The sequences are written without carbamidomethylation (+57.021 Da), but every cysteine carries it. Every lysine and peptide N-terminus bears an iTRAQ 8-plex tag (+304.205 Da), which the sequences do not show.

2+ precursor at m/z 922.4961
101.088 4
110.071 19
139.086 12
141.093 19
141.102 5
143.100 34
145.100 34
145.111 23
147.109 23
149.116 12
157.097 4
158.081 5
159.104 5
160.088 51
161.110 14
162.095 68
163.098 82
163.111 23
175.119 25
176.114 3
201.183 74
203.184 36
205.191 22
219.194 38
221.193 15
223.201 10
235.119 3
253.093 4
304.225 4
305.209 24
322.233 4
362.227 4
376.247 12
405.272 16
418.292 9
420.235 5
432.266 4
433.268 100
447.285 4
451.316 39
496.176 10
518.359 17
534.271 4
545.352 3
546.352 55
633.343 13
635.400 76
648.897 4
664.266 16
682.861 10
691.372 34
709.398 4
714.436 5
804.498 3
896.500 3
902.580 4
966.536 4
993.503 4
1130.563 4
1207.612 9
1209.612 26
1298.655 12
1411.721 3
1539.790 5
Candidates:
#1 QLPAHDQDPSK - 90%
Monoisotopic mass: 1843.0049 Da | Precursor mass error: -14.8 ppm | Share of listed intensity explained: 35% | Source protein: Testin (TES, Q9UGI8) | Residues: 153-163 | Protein's organism: Homo sapiens | Measured neutral mass: 1842.978 Da
Fragment assignments: 110.071 (imm(H)) | 305.209 (cleaved tag) | 405.272 (a(1)) | 433.268 (b(1)) | 451.316 (y(1)) | 496.176 (int HDQD) | 518.359 (a(2)) | 546.352 (b(2)) | 635.400 (y(3)) | 664.266 (int PAHDQD) | 714.436 (b(4)) | 966.536 (b(6)) | 993.503 (y(6)) | 1130.563 (y(7)) | 1209.612 (b(8)) | 1298.655 (y(9)) | 1411.721 (y(10))

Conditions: The sample comes from Homo sapiens. Conditions of this sample: material: uterosacral ligament connective tissue. Protein digestion was performed with trypsin. Acquired on Q Exactive.